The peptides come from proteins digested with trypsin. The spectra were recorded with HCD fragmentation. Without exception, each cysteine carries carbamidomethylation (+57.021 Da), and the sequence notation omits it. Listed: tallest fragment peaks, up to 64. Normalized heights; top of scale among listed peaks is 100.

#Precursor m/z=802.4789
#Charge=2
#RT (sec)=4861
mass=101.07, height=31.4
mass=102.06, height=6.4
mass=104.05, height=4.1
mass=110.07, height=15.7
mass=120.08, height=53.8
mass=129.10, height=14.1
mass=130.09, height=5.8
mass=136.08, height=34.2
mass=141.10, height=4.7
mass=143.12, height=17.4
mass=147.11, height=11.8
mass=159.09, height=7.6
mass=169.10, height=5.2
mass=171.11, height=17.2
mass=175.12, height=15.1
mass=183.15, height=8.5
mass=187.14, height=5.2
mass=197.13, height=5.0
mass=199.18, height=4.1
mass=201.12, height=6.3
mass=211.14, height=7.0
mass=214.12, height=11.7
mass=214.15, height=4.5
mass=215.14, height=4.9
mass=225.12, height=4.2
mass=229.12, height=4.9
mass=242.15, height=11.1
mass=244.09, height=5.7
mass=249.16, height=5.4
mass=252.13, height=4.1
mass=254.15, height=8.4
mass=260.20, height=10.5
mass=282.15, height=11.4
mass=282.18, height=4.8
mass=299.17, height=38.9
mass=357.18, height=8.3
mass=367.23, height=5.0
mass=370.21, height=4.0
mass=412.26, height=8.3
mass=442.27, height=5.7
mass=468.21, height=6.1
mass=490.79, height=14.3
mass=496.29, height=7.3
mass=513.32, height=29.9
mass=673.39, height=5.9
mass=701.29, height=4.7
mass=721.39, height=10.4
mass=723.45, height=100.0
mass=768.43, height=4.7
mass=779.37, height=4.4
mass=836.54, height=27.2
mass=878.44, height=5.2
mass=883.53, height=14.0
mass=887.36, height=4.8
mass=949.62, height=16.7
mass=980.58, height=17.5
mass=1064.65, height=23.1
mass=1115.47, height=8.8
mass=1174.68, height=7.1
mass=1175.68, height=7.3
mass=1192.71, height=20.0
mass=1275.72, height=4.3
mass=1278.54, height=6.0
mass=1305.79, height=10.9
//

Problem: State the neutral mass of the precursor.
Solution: 1602.943 Da, found by subtracting 1.00728 from the m/z and multiplying the difference by 2.

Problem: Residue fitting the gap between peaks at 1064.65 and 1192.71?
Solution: Delta = 128.06; match: glutamine (Q) (residue mass 128.06).

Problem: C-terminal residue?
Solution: That is arginine (R).

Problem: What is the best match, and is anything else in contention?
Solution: GLQLQDLLPLPLQR
How sure: 0.99
Next best: none

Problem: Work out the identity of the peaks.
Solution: y1 = 175.12; y4 = 513.32; y6 = 723.45; y7 = 836.54; y8 = 949.62; y9 = 1064.65; y10 = 1192.71; y11 = 1305.79; b2 = 171.11; b3 = 299.17; b4 = 412.26; b7 = 768.43; y4-NH3 = 496.29; y10-NH3 = 1175.68; b3-NH3 = 282.15; a2 = 143.12; internal LP-CO = 183.15; internal DL-CO = 201.12; internal LP = 211.14; internal LQ-CO = 214.15; internal DL = 229.12; internal LQ = 242.15; internal QD = 244.09; internal LQD = 357.18; internal QLQ = 370.21; immonium Q = 101.07

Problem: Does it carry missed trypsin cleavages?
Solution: No, none.

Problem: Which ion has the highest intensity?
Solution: The ion at m/z 723.45 is y6, corresponding to the last 6 residues (PLPLQR), charge 1+.

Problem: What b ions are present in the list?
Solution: b2, b3, b4 and b7.